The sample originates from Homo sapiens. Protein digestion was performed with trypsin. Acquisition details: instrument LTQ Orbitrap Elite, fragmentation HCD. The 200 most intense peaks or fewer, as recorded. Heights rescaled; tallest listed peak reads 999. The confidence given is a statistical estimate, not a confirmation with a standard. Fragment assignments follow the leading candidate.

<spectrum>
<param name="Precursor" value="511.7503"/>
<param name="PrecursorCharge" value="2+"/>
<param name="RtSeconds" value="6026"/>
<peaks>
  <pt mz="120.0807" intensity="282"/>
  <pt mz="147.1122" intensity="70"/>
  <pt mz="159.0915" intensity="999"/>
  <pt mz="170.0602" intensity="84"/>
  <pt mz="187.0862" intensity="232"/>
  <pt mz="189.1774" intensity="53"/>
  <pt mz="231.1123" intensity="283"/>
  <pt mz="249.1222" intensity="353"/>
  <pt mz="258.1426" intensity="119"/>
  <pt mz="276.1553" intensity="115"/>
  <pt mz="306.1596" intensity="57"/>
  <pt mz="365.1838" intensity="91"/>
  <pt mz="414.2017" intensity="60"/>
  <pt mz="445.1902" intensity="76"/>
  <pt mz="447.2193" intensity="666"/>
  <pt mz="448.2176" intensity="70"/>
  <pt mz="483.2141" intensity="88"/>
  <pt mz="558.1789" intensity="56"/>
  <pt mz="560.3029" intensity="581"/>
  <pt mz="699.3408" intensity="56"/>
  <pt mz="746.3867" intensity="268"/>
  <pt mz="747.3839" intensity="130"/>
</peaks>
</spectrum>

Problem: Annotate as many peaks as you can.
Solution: y1 at 147.1122 | y2 at 276.1553 | y4 at 447.2193 | y5 at 560.3029 | y6 at 746.3867 | y2-H2O at 258.1426 | y6-NH3++ at 365.1838 | b3-H2O at 445.1902 | a2 at 249.1222 | immonium F at 120.0807 | immonium W at 159.0915 | y6 iso1 at 747.3839

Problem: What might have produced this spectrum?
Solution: EFWLGNEK - 0.99

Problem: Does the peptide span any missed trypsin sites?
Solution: No site was missed.

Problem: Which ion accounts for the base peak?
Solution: Assignment for m/z 159.0915: immonium W, i.e. the immonium ion of tryptophan.